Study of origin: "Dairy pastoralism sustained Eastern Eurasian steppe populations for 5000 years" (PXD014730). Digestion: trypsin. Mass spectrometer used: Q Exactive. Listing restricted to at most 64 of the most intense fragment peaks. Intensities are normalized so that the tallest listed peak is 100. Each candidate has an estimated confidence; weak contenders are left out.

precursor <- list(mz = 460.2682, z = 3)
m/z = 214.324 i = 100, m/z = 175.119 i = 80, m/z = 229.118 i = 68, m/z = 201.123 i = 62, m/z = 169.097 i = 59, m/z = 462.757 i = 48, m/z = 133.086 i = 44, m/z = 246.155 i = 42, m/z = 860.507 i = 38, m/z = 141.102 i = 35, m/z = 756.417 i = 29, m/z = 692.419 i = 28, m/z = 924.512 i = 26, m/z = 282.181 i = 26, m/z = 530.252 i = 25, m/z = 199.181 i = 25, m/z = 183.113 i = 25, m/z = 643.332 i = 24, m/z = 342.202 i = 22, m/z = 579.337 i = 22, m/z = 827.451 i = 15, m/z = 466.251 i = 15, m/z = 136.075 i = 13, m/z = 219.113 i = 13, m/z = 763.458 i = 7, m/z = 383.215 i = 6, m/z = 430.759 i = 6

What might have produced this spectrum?
LDLLPALIM[Oxidation]AHR
ID confidence: 99%
Also possible: nothing close

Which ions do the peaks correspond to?
y1 +R (175.119); y3 +AH (383.215); y4 +M[Oxidation] (530.252); y5 +I (643.332); y6 +L (756.417); y7 +A (827.451); y8 +P (924.512); y8^2+ (462.757); b2 +LD (229.118); b3 +L (342.202); y4-64 (466.251); y5-64 (579.337); y6-64 (692.419); y7-64 (763.458); y8-64 (860.507); y8-64^2+ (430.759); a2 (201.123); int(PA-28) (141.102); int(PA) (169.097); int(LPA) (282.181)

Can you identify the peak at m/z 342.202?
m/z 342.202 represents b3, namely the first 3 residues (LDL), charge 1+.

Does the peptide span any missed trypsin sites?
Missed sites: 0.

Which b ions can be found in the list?
b2 and b3.

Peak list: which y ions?
y1, y3, y4, y5, y6, y7 and y8.